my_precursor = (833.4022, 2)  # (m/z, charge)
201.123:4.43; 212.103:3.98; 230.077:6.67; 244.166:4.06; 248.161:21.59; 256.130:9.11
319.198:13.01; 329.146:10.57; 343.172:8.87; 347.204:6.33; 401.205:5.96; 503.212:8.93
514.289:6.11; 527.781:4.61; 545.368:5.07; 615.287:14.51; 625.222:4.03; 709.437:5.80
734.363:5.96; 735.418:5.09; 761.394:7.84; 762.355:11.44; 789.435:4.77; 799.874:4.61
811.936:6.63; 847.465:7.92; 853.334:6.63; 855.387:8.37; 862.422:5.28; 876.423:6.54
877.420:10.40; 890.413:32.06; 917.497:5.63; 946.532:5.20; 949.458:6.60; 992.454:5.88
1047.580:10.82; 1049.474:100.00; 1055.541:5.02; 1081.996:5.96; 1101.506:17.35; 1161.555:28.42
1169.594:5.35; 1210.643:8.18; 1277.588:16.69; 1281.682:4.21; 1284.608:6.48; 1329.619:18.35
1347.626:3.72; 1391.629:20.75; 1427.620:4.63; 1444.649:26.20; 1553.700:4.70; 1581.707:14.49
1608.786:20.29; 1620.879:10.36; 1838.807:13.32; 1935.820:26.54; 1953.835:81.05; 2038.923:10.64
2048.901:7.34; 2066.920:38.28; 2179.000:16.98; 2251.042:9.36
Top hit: GPNLDDHQEDLLATK
How sure: fairly high, 90%
Could also be: nothing close
PTMs: none | Formula: C70H112N20O27 | Monoisotopic mass: 1664.8006 Da | Precursor error: -6.4 ppm | Bonds covered: 9 of 14 | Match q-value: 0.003 | Observed mass: 1664.790 Da | Specificity: one end was not made by the enzyme | Stretches of unproven order: P2-L4, E9-D10, T14-K15
Ion assignments:
m/z 248.161: y2
m/z 319.198: y3
m/z 527.781: y9^2
m/z 545.368: y5
m/z 789.435: y7
m/z 917.497: y8
m/z 1169.594: y10
m/z 1284.608: y11
m/z 1329.619: b12-H2O
m/z 1347.626: b12
m/z 1608.786: y14

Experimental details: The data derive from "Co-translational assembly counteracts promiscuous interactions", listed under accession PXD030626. The analysed material came from Saccharomyces cerevisiae. The sample: material: affinity pull-down eluate. Enzymatic digestion was performed using trypsin. The mass spectrometer used for acquisition was Orbitrap Fusion Lumos. Peaks come from MaxQuant's processed lists, in which most multiply charged fragments are given as 1+.